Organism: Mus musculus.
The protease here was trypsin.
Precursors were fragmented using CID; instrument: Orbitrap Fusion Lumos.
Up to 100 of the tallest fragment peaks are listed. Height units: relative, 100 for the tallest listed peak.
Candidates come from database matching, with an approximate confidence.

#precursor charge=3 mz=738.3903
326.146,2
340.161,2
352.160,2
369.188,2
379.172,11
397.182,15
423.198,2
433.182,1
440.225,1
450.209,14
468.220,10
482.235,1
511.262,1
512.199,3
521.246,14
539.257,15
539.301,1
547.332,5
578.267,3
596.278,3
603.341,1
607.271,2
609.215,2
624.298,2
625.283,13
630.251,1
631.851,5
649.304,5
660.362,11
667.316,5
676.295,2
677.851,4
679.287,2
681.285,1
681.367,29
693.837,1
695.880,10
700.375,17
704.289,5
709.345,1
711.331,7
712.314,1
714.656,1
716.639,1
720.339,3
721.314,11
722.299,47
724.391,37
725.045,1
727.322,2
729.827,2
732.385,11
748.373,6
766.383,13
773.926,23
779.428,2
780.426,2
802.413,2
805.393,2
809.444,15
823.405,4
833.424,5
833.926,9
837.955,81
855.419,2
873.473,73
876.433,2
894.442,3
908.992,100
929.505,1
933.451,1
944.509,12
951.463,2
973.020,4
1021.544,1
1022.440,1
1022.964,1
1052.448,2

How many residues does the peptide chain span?
27 residues long.

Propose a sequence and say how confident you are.
GGGPGAAAGAVGAGGAAAASGLAVYRR
How sure: 99%
Close rivals: none

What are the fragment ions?
908.992  y21++
837.955  y19++
873.473  y20++
724.391  y16++
681.367  y24+++
773.926  y17++
700.375  y25+++
397.182  b6
809.444  y18++
539.257  b8
450.209  b7-H2O
521.246  b8-H2O
766.383  b11
944.509  y22++
732.385  parent-H2O+++
379.172  b6-H2O
660.362  y14++
695.880  y15++
468.220  b7
748.373  b11-H2O
631.851  y13++
649.304  b10-H2O
667.316  b10
973.020  y23++
823.405  b12
894.442  b13
596.278  b9
578.267  b9-H2O
951.463  b14
369.188  a6
326.146  b5
805.393  b12-H2O
876.433  b13-H2O
511.262  a8
1021.544  y24++
440.225  a7
933.451  b14-H2O
603.341  y12++